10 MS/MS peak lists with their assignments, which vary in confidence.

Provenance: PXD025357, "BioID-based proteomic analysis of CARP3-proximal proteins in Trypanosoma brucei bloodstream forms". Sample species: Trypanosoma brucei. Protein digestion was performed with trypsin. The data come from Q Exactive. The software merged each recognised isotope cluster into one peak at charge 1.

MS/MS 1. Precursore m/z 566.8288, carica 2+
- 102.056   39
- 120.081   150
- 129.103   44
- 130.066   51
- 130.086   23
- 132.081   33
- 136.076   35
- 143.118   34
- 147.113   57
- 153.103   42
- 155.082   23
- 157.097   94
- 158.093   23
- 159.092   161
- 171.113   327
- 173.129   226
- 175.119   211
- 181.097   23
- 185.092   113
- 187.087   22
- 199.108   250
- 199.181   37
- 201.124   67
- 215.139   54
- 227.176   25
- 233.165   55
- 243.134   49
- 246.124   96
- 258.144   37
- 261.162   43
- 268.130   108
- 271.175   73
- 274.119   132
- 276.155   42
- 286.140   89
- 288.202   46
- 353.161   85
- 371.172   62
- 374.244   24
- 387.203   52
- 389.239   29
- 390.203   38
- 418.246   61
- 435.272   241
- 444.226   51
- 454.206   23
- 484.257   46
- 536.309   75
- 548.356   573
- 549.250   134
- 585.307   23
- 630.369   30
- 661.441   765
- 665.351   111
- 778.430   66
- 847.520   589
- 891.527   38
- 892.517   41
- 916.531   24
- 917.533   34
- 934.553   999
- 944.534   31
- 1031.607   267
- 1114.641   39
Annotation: 175.119 [y1 +R] | 288.202 [y2 +L] | 435.272 [y3 +F] | 548.356 [y4 +I] | 661.441 [y5 +L] | 847.520 [y6 +W] | 934.553 [y7 +S] | 1031.607 [y8 +P] | 199.108 [b2 +TP] | 286.140 [b3 +S] | 585.307 [b5 +WL] | 158.093 [y1-NH3] | 271.175 [y2-NH3] | 418.246 [y3-NH3] | 917.533 [y7-NH3] | 181.097 [b2-H2O] | 268.130 [b3-H2O] | 454.206 [b4-H2O] | 171.113 [a2] | 258.144 [a3] | 157.097 [int. PS-CO] | 185.092 [int. PS] | 199.181 [int. LI-CO] | 227.176 [int. LI] | 233.165 [int. IF-CO] | 246.124 [int. SW-CO] | 261.162 [int. IF] | 274.119 [int. SW] | 353.161 [int. PSW-H2O] | 371.172 [int. PSW] | 374.244 [int. LIF] | 387.203 [int. SWL] | 484.257 [int. PSWL] | 120.081 [immonium F] | 159.092 [immonium W]
Peptide: TPSWLIFLR
Chance of being right: 0.99
Measured neutral mass: 1131.643 Da
Order not fixed by the main ion series: none

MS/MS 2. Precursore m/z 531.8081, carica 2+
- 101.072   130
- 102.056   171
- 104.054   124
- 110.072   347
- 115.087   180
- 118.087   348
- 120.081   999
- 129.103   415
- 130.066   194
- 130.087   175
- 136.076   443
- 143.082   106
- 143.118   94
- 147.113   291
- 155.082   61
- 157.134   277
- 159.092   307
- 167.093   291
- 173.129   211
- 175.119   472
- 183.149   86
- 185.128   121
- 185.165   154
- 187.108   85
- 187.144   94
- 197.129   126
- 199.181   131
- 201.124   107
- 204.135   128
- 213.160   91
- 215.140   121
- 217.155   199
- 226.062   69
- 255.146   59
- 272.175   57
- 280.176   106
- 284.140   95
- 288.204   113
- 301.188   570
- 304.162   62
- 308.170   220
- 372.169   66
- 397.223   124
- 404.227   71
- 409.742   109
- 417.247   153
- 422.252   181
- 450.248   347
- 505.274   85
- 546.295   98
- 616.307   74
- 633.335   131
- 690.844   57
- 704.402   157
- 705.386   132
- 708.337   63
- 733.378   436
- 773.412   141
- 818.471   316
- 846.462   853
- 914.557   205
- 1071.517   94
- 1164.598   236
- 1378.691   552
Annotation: 118.087 [y1 +V] | 217.155 [y2 +V] | 404.227 [y7 2+] | 143.082 [b2 +AA] | 450.248 [b5 +LGH] | 733.378 [b7 +PW] | 846.462 [b8 +L] | 115.087 [a2] | 422.252 [a5] | 705.386 [a7] | 818.471 [a8] | 308.170 [int. LGH] | 397.223 [int. PWL] | 110.072 [immonium H] | 159.092 [immonium W]
Peptide: AALGHPWLVV
Chance of being right: 0.98
Taxon: Trypanosoma brucei
Measured neutral mass: 1061.602 Da
Order not fixed by the main ion series: G4-H5, P6-W7

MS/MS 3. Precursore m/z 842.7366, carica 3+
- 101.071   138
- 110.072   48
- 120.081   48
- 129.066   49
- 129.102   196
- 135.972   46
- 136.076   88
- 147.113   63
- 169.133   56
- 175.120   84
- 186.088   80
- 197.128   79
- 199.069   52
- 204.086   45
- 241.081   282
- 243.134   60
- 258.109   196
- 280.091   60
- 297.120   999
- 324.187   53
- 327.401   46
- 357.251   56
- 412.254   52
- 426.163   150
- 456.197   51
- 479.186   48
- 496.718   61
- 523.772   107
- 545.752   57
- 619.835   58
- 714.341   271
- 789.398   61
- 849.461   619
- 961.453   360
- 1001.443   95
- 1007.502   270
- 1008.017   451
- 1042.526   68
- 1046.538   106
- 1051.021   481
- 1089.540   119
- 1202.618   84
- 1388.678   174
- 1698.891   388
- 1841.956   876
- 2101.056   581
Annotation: 175.120 [y1 +R] | 789.398 [y6] | 961.453 [y8 +GD] | 1089.540 [y9 +K] | 1202.618 [y10 +L] | 1388.678 [y12 +AD] | 849.461 [y15 2+ +PVL] | 1841.956 [y17 +GS] | 1007.502 [y19 2+ +GD] | 2101.056 [y20 +S] | 1051.021 [y20 2+] | 297.120 [b3 +[-17.0265]-QGQ] | 426.163 [b4 +E] | 1042.526 [y20-NH3 2+] | 280.091 [b3-NH3] | 169.133 [int. PV-CO] | 186.088 [int. GQ] | 197.128 [int. PV] | 258.109 [int. QE] | 101.071 [immonium Q]
Peptide: [-17.0265]-QGQESGDGSPVLADLKGDEEVKER
Chance of being right: 0.90
Taxon: Trypanosoma brucei
Measured neutral mass: 2525.188 Da
Order not fixed by the main ion series: Q1-Q3, G6-D7, G8-S9, P10-L12, A13-D14, G17-D18, E19-E23

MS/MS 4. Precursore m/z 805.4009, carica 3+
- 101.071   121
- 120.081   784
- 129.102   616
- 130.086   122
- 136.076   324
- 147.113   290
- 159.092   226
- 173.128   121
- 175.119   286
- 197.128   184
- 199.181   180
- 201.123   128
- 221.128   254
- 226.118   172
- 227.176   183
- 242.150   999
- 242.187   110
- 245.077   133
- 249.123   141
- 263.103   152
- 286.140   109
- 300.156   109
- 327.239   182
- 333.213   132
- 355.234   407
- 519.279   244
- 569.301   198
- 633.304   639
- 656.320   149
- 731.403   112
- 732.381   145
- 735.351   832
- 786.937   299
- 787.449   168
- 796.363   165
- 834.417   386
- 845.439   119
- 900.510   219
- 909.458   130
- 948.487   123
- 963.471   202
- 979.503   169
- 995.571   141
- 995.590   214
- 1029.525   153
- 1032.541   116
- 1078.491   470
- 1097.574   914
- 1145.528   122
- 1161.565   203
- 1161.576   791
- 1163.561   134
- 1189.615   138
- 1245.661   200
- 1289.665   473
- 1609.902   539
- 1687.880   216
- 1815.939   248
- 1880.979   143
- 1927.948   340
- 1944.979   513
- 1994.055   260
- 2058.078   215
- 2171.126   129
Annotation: 147.113 [y1 +K] | 333.213 [y3 +SV] | 519.279 [y5 +GE] | 735.351 [y7 +TD] | 834.417 [y8 +V] | 963.471 [y9 +E] | 1078.491 [y10 +D] | 948.487 [b9] | 1189.615 [b12 +LGA] | 129.102 [y1-H2O] | 130.086 [y1-NH3] | 242.150 [int. ALG] | 120.081 [immonium F] | 159.092 [immonium W]
Peptide: KTFWALGGSLGAFDEVTDGESVK
Chance of being right: 0.90
Measured neutral mass: 2413.181 Da
Order not fixed by the main ion series: K1-S9, L10-A12, T17-D18, G19-E20, S21-V22

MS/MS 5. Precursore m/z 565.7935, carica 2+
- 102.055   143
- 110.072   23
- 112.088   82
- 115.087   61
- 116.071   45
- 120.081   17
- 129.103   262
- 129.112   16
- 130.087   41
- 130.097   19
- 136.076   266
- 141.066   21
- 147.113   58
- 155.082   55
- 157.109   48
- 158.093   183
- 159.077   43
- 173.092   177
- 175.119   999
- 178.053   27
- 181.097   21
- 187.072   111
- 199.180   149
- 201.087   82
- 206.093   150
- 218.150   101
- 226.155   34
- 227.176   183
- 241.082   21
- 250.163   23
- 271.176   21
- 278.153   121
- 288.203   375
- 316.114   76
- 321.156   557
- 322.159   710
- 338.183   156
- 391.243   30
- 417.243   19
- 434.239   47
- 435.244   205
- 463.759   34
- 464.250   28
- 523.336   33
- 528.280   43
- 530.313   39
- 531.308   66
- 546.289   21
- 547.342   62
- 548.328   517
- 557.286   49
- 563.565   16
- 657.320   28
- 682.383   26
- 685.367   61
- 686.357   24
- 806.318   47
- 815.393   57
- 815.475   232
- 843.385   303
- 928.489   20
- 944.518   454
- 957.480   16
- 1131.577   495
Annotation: 175.119 [y1 +R] | 288.203 [y2 +I] | 417.243 [y3 +E] | 546.289 [y4 +E] | 815.475 [y6 +IR] | 944.518 [y7 +E] | 187.072 [b2 +AD] | 316.114 [b3 +E] | 843.385 [b7] | 157.109 [y1-H2O] | 158.093 [y1-NH3] | 271.176 [y2-NH3] | 528.280 [y4-H2O] | 685.367 [y5-NH3] | 463.759 [y7-H2O 2+] | 464.250 [y7-NH3 2+] | 159.077 [a2] | 815.393 [a7] | 557.286 [prec-NH3 2+] | 102.055 [immonium E] | 112.088 [immonium R-NH3] | 129.112 [immonium R]
Peptide: ADEIREEIR
Chance of being right: 0.99
Taxon: Trypanosoma brucei
Measured neutral mass: 1129.572 Da
Order not fixed by the main ion series: A1-D2, I4-R5

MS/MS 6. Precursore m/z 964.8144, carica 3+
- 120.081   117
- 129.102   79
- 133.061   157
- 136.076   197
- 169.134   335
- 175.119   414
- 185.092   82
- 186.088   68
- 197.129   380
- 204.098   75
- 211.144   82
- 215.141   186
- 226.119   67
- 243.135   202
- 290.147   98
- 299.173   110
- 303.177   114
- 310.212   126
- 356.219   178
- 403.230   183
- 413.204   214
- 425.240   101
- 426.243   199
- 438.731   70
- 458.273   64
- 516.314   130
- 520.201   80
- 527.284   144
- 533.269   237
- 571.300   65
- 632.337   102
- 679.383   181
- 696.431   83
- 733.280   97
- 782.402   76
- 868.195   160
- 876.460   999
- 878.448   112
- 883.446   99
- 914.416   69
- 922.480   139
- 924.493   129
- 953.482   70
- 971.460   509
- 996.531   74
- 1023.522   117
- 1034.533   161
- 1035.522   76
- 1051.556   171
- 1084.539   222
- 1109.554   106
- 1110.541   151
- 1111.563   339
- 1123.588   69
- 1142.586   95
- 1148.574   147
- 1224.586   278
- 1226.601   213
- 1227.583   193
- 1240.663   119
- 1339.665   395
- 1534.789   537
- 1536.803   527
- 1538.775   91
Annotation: 175.119 [y1 +R] | 303.177 [y2 +Q] | 533.269 [y4 +TE] | 632.337 [y5 +V] | 876.460 [y7 +PF] | 438.731 [y7 2+] | 1034.533 [y9 +AS] | 1148.574 [y10 +N] | 243.135 [b2 +LE] | 356.219 [b3 +L] | 696.431 [b6 +LNL] | 215.141 [a2] | 120.081 [immonium F] | 136.076 [immonium Y]
Peptide: LELLNLLDTTAPDDGYNASPFVTEQR
Chance of being right: 0.90
Taxon: Trypanosoma brucei
Measured neutral mass: 2891.421 Da
Order not fixed by the main ion series: L1-E2, L4-L6, L7-Y16, A18-S19, P20-F21, T23-E24

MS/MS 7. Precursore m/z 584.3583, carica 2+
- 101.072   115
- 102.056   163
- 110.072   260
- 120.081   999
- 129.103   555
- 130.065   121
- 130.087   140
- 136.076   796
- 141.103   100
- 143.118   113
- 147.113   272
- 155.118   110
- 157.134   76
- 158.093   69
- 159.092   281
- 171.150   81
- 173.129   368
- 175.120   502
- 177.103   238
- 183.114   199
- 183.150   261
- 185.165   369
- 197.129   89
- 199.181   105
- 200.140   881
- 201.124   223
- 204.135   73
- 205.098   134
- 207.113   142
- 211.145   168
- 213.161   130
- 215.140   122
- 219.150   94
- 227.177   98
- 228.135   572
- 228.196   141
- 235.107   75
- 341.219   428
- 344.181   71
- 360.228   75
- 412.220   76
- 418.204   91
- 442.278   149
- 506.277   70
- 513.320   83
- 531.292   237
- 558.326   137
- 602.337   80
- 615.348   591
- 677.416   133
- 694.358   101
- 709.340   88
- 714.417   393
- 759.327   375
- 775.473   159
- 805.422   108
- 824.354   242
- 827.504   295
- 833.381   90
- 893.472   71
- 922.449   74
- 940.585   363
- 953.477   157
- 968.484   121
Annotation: 147.113 [y1 +K] | 204.135 [y2 +G] | 360.228 [y4 +GV] | 558.326 [y6 +PT] | 615.348 [y7 +G] | 714.417 [y8 +V] | 827.504 [y9 +L] | 940.585 [y10 +L] | 228.135 [b2 +NI] | 341.219 [b3 +L] | 129.103 [y1-H2O] | 130.087 [y1-NH3] | 200.140 [a2] | 412.220 [int. PTGVG]
Peptide: NILLVGPTGVGK
Chance of being right: 0.99
Taxon: Trypanosoma brucei
Measured neutral mass: 1166.702 Da
Order not fixed by the main ion series: N1-I2, P7-T8, G9-V10

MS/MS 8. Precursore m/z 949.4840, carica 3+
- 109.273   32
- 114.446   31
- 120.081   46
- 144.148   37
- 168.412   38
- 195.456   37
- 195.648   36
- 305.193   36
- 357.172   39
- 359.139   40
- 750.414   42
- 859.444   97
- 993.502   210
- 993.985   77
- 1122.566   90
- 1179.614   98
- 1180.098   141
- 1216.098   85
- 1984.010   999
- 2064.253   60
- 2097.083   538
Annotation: 1984.010 [y17] | 2097.083 [y18 +L] | 1122.566 [y19 2+ +F] | 1179.614 [y20 2+ +N] | 1216.098 [b22 2+] | 120.081 [immonium F]
Peptide: ASGTTANFLPLC[+57.0215]DAIRDEWLAQAGIR
Chance of being right: 0.60
Measured neutral mass: 2845.430 Da

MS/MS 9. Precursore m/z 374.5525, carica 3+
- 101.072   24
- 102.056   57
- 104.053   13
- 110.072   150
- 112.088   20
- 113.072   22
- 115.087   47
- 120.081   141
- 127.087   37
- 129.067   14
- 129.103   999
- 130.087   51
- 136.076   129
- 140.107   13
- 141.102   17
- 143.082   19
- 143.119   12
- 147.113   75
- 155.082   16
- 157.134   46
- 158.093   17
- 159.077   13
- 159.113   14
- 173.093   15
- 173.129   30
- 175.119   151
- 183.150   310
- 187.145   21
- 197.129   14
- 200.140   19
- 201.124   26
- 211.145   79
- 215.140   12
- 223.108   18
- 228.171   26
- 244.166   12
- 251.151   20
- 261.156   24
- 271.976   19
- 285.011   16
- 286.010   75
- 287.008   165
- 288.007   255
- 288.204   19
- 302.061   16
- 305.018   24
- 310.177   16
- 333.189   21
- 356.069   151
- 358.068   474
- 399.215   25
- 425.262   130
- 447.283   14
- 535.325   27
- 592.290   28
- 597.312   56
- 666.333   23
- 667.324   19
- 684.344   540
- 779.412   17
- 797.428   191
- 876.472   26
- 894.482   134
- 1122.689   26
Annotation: 175.119 [y1 +R] | 288.204 [y2 +L] | 425.262 [y3 +H] | 597.312 [y5 +GD] | 684.344 [y6 +S] | 797.428 [y7 +L] | 399.215 [y7 2+] | 894.482 [y8 +P] | 228.171 [b2 +VK] | 158.093 [y1-NH3] | 666.333 [y6-H2O] | 779.412 [y7-H2O] | 876.472 [y8-H2O] | 211.145 [b2-NH3] | 110.072 [immonium H] | 112.088 [immonium R-NH3]
Peptide: VKPLSGDHLR
Chance of being right: 0.99
Taxon: Trypanosoma brucei
Measured neutral mass: 1120.636 Da
Order not fixed by the main ion series: V1-K2, G6-D7

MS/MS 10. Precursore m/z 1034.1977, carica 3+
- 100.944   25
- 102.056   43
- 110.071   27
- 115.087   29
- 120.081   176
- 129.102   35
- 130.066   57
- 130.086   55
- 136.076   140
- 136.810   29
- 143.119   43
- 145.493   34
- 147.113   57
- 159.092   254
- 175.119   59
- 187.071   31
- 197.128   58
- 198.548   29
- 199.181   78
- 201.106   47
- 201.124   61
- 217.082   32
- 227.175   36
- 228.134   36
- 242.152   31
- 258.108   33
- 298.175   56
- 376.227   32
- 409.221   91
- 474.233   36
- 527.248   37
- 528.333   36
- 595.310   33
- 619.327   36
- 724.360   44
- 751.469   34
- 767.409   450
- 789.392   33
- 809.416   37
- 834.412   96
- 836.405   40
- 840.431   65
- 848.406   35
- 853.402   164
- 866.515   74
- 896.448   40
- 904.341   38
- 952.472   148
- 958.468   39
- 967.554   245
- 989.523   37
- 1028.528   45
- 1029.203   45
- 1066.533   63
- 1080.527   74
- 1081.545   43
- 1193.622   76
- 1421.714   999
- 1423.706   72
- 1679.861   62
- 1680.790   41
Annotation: 175.119 [y1 +R] | 409.221 [y3 +FS] | 595.310 [y5 +SV] | 724.360 [y6 +E] | 853.402 [y7 +E] | 952.472 [y8 +V] | 1080.527 [y9 +Q] | 1193.622 [y10 +L] | 1421.714 [y12 +PM] | 866.515 [b8] | 967.554 [b9 +T] | 1679.861 [b15] | 840.431 [b15 2+] | 1066.533 [b19-NH3 2+] | 1028.528 [prec-NH3 3+] | 197.128 [int. PV] | 201.124 [int. TV] | 217.082 [int. TD] | 228.134 [int. QV] | 298.175 [int. PTV] | 527.248 [int. PVTDN] | 102.056 [immonium E] | 120.081 [immonium F] | 159.092 [immonium W]
Peptide: VRLEAPTVTPVTDNWPMLQVEESVFSR
Chance of being right: 0.90
Taxon: Trypanosoma brucei
Measured neutral mass: 3099.571 Da
Order not fixed by the main ion series: V1-V8, P10-W15, P16-M17, S23-V24, F25-S26